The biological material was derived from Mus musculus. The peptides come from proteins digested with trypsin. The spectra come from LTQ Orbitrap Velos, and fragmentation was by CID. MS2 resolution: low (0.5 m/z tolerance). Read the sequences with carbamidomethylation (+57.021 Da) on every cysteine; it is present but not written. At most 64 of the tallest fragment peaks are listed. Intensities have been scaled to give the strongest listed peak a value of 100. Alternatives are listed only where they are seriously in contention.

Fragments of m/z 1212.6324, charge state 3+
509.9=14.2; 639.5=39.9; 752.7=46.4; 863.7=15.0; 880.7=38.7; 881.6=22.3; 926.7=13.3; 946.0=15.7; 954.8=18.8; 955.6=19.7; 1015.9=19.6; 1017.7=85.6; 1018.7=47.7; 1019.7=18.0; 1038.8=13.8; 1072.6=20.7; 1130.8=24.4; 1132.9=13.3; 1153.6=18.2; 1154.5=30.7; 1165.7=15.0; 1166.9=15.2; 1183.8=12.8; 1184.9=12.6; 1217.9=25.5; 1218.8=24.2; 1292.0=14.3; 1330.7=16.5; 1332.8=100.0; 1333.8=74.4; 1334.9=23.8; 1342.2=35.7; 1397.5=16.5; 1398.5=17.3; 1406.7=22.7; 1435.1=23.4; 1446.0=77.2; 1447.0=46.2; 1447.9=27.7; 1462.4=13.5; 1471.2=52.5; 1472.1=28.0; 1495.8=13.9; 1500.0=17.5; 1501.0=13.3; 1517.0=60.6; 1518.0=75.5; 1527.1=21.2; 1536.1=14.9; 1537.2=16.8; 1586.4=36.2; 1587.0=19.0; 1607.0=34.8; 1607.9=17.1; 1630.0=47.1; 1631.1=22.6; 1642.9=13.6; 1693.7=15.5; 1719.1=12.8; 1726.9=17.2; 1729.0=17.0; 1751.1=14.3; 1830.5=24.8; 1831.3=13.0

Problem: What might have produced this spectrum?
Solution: K[Label:13C(6)15N(2)]DTLTEEETQFYIAETVLAIDSIHQLGFIHR[Label:13C(6)15N(4)] (confidence 99%)

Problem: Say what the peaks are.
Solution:
  639.5 y5
  752.7 y6
  863.7 y7-NH3
  880.7 y7
  881.6 y7 isotope
  954.8 b16^2
  1015.9 y18^2
  1017.7 y8
  1018.7 y8 isotope
  1072.6 y19^2
  1130.8 y9
  1153.6 y20^2
  1165.7 b10-H2O
  1183.8 b10
  1217.9 y10
  1218.8 y10 isotope
  1330.7 b11
  1332.8 y11
  1333.8 y11 isotope
  1342.2 y23^2
  1397.5 y24-H2O^2
  1406.7 y24^2
  1446.0 y12
  1447.0 y12 isotope
  1471.2 y25^2
  1517.0 y13
  1607.0 b13
  1607.9 b13 isotope
  1630.0 y14
  1631.1 y14 isotope
  1729.0 y15

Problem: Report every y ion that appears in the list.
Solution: y5, y6, y7, y8, y9, y10, y11, y12, y13, y14, y15, y18, y19, y20, y23, y24 and y25.

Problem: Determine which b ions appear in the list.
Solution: b10, b11, b13 and b16.